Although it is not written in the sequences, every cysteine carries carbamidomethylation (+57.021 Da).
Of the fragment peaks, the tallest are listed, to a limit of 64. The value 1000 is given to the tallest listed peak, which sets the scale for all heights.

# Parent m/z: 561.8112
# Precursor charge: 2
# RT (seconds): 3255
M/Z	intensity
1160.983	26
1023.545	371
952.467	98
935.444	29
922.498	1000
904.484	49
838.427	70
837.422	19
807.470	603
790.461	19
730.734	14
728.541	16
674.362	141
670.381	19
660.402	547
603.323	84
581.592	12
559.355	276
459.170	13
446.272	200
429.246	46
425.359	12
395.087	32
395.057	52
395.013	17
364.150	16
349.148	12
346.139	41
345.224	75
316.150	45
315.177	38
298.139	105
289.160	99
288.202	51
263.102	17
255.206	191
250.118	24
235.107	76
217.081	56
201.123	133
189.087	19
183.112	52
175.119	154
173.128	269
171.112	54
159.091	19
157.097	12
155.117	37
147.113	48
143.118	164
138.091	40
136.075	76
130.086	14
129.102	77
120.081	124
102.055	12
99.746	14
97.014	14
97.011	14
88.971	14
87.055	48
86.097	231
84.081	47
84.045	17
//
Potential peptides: {"VTDFTLTGLR": 0.99}
Mods: none
Calculated mass: 1121.6081 Da
Error: -0.2 ppm
Share of listed intensity explained: 76%
Stretches of unproven order: none
Interpreted peaks: 175.12: y1 +R, 288.20: y2 +L, 345.22: y3 +G, 446.27: y4 +T, 559.36: y5 +L, 660.40: y6 +T, 807.47: y7 +F, 922.50: y8 +D, 1023.55: y9 +T, 201.12: b2 +VT, 316.15: b3 +D, 429.25: y4-NH3, 904.48: y8-H2O, 183.11: b2-H2O, 298.14: b3-H2O, 173.13: a2, 143.12: internal GL-CO, 171.11: internal GL, 189.09: internal TD-CO, 217.08: internal TD, 235.11: internal DF-CO, 263.10: internal DF, 346.14: internal TDF-H2O, 364.15: internal TDF, 86.10: immonium L/I, 120.08: immonium F

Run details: The sample under study is from Schistosoma mansoni. Experimental condition: material: esophageal fragment of adult worm; time: adult, 45 days after mouse infection. The peptides come from proteins digested with trypsin. The experiment used Q Exactive HF as its mass spectrometer.